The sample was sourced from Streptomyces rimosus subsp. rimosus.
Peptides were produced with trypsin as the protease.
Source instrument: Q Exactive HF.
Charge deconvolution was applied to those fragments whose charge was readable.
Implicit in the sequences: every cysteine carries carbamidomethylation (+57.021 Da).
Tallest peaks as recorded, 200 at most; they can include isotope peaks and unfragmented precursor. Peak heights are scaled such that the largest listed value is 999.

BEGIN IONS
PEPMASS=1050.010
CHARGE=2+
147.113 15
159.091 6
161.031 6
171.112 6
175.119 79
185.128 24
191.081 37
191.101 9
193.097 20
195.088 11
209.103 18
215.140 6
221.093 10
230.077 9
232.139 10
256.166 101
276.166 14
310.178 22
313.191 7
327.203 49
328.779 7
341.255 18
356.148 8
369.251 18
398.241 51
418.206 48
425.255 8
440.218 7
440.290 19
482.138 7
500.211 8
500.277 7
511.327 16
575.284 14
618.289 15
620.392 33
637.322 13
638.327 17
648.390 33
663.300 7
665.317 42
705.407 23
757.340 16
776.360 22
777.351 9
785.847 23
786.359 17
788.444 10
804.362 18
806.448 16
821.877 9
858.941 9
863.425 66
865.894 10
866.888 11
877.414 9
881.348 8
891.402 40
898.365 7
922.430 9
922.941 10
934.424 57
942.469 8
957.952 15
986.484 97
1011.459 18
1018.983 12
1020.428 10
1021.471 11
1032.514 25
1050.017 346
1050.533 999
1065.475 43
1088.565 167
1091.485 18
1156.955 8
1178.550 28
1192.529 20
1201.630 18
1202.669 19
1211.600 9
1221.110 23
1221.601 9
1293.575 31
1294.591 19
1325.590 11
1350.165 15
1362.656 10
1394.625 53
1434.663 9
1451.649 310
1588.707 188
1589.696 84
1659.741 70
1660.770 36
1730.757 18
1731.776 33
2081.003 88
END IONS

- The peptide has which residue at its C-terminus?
  R, arginine.

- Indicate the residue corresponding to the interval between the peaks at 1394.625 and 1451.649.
  The two peaks differ by 57.024; this matches glycine (G), residue mass 57.021.

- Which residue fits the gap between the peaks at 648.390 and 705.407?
  The gap comes to 57.017. The residue that fits is glycine (G), residue mass 57.021.

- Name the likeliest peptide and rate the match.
  IAALAAHGTTTAESWAEGADR
Certainty: 99%
Also possible: none

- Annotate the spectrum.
  p(2+)	1050.017
y14	1451.649
y15	1588.707
b3	256.166
y1	175.119
y16	1659.741
y13	1394.625
internal AALA	327.203
y4	418.206
y8	891.402
b7	648.390
a7	620.392
y12	1293.575
b2	185.128
y15-18(2+)	785.847
b8	705.407
y11	1192.529
b5	440.290
a4	341.255
y17	1730.757
y10	1091.485
internal AH	209.103
b4	369.251
y7	804.362
y7-18	786.359
b9	806.448
b6	511.327
y6	618.289
y19(2+)	957.952
internal HG	195.088
b9-18	788.444
y17(2+)	865.894
y9	1020.428
y18(2+)	922.430
W immonium	159.091

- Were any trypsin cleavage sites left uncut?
  Zero.

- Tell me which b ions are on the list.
  b2, b3, b4, b5, b6, b7, b8 and b9.